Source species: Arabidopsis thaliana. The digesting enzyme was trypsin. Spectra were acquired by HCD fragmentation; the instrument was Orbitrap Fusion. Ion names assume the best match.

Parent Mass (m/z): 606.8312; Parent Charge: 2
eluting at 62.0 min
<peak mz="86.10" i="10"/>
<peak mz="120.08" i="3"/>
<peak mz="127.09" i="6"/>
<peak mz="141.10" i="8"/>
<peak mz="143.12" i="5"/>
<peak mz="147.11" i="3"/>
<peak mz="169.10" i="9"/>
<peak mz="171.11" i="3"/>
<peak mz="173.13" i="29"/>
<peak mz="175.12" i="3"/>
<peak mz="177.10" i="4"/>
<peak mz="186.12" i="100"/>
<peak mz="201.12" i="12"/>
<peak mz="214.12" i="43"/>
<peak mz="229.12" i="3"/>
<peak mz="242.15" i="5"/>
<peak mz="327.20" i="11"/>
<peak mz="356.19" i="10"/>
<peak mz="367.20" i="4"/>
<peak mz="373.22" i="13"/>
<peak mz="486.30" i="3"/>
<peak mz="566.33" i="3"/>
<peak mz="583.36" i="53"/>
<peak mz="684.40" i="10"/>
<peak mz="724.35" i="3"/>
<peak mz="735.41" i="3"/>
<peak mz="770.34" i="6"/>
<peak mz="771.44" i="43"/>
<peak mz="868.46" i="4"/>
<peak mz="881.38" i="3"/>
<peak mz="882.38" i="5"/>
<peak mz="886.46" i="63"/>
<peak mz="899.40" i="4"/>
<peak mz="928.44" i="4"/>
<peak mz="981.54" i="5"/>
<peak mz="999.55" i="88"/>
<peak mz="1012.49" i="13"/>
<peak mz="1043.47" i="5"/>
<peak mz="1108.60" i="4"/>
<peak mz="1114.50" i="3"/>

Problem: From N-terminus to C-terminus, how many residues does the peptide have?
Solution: 11 residues.

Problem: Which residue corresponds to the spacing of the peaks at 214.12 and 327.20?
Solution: That is a gap of 113.08, so it matches leucine or isoleucine (L/I) (residue mass 113.08).

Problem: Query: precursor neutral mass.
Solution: Evaluating 2 × (m/z − 1.00728) gives 1211.648 Da.

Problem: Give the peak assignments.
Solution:
* 175.12 = y1 +R
* 373.22 = y3 +PT
* 486.30 = y4 +L
* 583.36 = y5 +P
* 684.40 = y6 +T
* 771.44 = y7 +S
* 886.46 = y8 +D
* 999.55 = y9 +L
* 214.12 = b2 +NV
* 327.20 = b3 +L
* 356.19 = y3-NH3
* 566.33 = y5-NH3
* 868.46 = y8-H2O
* 981.54 = y9-H2O
* 186.12 = a2
* 201.12 = internal LD-CO
* 229.12 = internal LD
* 86.10 = immonium L/I

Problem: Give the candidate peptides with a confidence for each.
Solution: NVLDSTPLPTR
Estimated probability: 99%
Other possibilities: none
Probable co-eluting peptide: VADGFEDIYGK, charge 2, m/z 607.29; its peaks: y1 147.11, b2 171.11, y3 367.20, y6 724.35, y8 928.44, y9 1043.47, y10 1114.50